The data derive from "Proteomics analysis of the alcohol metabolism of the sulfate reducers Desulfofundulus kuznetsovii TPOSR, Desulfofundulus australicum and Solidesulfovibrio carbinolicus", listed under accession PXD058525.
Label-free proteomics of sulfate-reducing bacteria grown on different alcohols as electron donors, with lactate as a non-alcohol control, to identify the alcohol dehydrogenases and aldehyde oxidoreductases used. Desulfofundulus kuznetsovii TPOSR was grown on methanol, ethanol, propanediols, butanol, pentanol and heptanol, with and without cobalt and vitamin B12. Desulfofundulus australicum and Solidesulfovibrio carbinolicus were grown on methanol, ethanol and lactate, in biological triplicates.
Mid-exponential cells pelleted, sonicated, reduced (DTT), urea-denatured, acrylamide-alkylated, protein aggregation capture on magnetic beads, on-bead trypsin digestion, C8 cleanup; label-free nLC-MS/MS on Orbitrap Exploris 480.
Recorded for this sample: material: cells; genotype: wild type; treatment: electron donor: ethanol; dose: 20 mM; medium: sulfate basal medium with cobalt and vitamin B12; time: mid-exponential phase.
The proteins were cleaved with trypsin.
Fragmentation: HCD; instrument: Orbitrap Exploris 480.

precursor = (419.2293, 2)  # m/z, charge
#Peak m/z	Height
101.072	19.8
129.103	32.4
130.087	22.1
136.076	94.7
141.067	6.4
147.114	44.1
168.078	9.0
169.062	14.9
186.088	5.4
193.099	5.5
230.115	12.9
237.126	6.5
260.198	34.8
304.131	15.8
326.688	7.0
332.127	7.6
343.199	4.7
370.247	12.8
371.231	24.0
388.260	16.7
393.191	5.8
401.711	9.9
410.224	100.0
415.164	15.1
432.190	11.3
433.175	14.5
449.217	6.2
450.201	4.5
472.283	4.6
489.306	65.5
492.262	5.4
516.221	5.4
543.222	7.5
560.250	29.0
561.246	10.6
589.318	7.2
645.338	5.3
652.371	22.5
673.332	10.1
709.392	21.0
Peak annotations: a1 (101.07); y1-H2O (129.10); y1-NH3 (130.09); immonium Y (136.08); y1 (147.11); b2-H2O (168.08); b2-NH3 (169.06); b2 (186.09); int. TQ (230.12); y2 (260.20); y5 2+ (326.69); b3-NH3 (332.13); int. TQL (343.20); y3-H2O (370.25); y3-NH3 (371.23); y3 (388.26); precursor-H2O 2+ (410.22); b4-H2O (432.19); b4-NH3 (433.18); b4 (450.20); y4-NH3 (472.28); y4 (489.31); b5-H2O (560.25); y5 (652.37); b6-H2O (673.33); y6 (709.39)
Possible identities: {"QGYTQLK": 0.99}
Mods: none | Formula: C37H60N10O12 | Calculated monoisotopic mass: 836.4392 Da | Error: +5.8 ppm | Share of listed intensity explained: 85% | Cleavages seen: 6 of 6 | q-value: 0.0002 | Observed mass: 836.444 Da | Order taken from the database: none